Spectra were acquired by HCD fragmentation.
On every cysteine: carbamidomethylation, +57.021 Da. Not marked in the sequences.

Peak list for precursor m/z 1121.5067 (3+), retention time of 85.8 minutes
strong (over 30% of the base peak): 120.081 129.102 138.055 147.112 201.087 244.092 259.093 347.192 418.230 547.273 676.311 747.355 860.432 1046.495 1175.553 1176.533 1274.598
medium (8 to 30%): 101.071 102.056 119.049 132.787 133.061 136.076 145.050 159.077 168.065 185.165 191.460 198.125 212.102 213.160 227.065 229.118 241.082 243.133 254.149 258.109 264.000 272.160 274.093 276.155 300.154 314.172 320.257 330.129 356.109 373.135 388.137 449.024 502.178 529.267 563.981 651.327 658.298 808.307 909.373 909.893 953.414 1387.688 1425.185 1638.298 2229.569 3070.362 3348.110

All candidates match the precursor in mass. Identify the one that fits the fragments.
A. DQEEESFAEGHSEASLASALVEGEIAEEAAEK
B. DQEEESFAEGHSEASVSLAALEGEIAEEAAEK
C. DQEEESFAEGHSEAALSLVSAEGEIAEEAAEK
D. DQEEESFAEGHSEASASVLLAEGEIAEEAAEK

Answer: A, DQEEESFAEGHSEASLASALVEGEIAEEAAEK. Count of matched b and y ions: 16 for A, 13 for B, 14 for C and 13 for D.

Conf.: very high, 99%
Identified fragments:
m/z 101.071: imm(Q)
m/z 102.056: imm(E)
m/z 120.081: imm(F)
m/z 129.102: y1-H2O
m/z 147.112: y1
m/z 159.077: int(AS)
m/z 185.165: int(LV-CO)
m/z 201.087: int(AE)
m/z 213.160: int(LV)
m/z 227.065: b2-NH3
m/z 229.118: int(VE)
m/z 241.082: int(EE-H2O)
m/z 243.133: int(EI)
m/z 244.092: b2
m/z 254.149: int(ASL-H2O)
m/z 258.109: int(QE)
m/z 259.093: int(EE)
m/z 272.160: int(ASL)
m/z 276.155: y2
m/z 300.154: int(GEI)
m/z 314.172: int(EIA)
m/z 330.129: int(AEE)
m/z 347.192: y3
m/z 356.109: b3-NH3
m/z 373.135: b3
m/z 388.137: int(EEE)
m/z 418.230: y4
m/z 502.178: b4
m/z 529.267: y5-H2O
m/z 547.273: y5
m/z 658.298: y6-H2O
m/z 676.311: y6
m/z 747.355: y7
m/z 808.307: b15-H2O^2
m/z 860.432: y8
m/z 909.373: b17^2
m/z 1046.495: y10
m/z 1175.553: y11
m/z 1274.598: y12
m/z 1387.688: y13
m/z 3070.362: b30-NH3